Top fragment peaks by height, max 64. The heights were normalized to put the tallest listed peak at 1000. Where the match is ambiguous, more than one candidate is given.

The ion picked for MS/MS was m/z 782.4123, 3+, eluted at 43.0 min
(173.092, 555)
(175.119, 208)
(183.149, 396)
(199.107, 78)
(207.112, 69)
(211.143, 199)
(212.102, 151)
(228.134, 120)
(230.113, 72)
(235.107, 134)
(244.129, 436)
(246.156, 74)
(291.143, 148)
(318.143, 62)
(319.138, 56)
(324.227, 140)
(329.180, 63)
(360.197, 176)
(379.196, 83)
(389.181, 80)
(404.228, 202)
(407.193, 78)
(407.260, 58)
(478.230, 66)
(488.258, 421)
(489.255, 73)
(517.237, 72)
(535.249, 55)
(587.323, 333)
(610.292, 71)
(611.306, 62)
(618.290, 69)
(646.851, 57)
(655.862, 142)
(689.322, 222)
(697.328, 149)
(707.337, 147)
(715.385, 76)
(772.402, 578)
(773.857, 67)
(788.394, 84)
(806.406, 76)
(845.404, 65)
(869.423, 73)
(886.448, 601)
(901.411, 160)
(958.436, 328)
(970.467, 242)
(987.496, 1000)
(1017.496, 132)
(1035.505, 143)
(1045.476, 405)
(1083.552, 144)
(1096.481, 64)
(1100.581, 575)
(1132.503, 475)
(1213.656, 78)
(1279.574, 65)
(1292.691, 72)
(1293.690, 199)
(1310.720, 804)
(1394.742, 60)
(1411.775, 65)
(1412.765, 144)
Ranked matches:
- TAAYAGTAVQTPILTNGQVQNAR (99%)
Chemical formula: C100H165N31O34 | Calculated mass: 2344.2135 Da | Precursor mass error: +0.7 ppm | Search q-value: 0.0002 | Neutral mass: 2344.215 Da | Order not fixed by the main ion series: T1-A2, T7-A8
Annotation: 175.119 y1 +R; 246.156 y2 +A; 360.197 y3 +N; 488.258 y4 +Q; 587.323 y5 +V; 715.385 y6 +Q; 772.402 y7 +G; 886.448 y8 +N; 987.496 y9 +T; 1100.581 y10 +L; 1213.656 y11 +I; 1310.720 y12 +P; 655.862 y12++; 1411.775 y13 +T; 173.092 b2 +TA; 244.129 b3 +A; 407.193 b4 +Y; 478.230 b5 +A; 535.249 b6 +G; 707.337 b8 +TA; 806.406 b9 +V; 1035.505 b11 +QT; 869.423 y8-NH3; 970.467 y9-NH3; 1083.552 y10-NH3; 1293.690 y12-NH3; 646.851 y12-H2O++; 1394.742 y13-NH3; 389.181 b4-H2O; 517.237 b6-H2O; 618.290 b7-H2O; 689.322 b8-H2O; 788.394 b9-H2O; 1017.496 b11-H2O; 379.196 a4; 183.149 internal PI-CO; 199.107 internal TP; 207.112 internal AY-CO; 211.143 internal PI; 212.102 internal QT-H2O; 228.134 internal VQ; 230.113 internal QT; 235.107 internal AY; 324.227 internal PIL; 329.180 internal VQT

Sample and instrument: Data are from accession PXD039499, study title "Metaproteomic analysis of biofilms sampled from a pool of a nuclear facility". Sample details: organism: biofilm bacterial community (Sphingomonas, Caulobacter, Acidovorax); material: biofilm scraped from pool wall; setting: storage pool for radioactive materials in a nuclear facility. The protease used was trypsin. Note that the instrument was Q Exactive HF.